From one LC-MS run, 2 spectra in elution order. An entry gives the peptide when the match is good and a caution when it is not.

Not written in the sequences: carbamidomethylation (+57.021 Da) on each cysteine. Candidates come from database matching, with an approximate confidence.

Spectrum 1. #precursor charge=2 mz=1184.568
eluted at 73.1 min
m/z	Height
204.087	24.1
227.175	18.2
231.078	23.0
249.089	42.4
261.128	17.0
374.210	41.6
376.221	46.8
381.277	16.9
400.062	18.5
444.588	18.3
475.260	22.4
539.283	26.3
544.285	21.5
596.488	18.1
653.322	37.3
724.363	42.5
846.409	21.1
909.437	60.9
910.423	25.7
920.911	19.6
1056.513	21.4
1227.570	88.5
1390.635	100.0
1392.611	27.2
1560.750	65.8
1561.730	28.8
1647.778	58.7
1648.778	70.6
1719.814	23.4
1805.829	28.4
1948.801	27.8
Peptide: none found
Part of the spectrum fits: IIM(+15.99)TSSASGIYGNFGQANYSAAK (2+), giving b2 227.175, b3 374.210, y4 376.221, b4 475.260, y5 539.283, y6 653.322, y7 724.363, y9 909.437, y10 1056.513, y12 1227.570, y13 1390.635, y15 1560.750, y16 1647.778

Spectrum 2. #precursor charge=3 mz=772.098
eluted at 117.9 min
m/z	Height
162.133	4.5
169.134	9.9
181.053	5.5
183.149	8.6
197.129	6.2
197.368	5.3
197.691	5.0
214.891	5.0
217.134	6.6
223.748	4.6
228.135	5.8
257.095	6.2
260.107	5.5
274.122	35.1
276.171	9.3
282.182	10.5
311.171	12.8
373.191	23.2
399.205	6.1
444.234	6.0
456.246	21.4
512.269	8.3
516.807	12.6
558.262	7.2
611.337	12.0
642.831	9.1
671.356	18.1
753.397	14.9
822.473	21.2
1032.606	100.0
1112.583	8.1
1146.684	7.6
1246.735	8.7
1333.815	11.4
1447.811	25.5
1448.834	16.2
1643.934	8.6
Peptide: unidentified

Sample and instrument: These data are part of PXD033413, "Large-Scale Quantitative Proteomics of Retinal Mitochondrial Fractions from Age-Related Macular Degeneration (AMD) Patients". The sample was taken from Homo sapiens. RPE pellets freeze/thawed, differential centrifugation to organelle-enriched fraction; surfactant cocktail extraction, precipitation, on-pellet tryptic digestion; nano-LC (65 cm C18, 180 min) Orbitrap Fusion Lumos DDA, HCD, 240k MS1 (IonStar label-free). Recorded for this sample: material: retinal pigment epithelium, organelle-enriched fraction; clinical group: no AMD (Minnesota Grading System stage 1). The enzyme used for digestion was trypsin. Spectra were acquired on Orbitrap Fusion Lumos.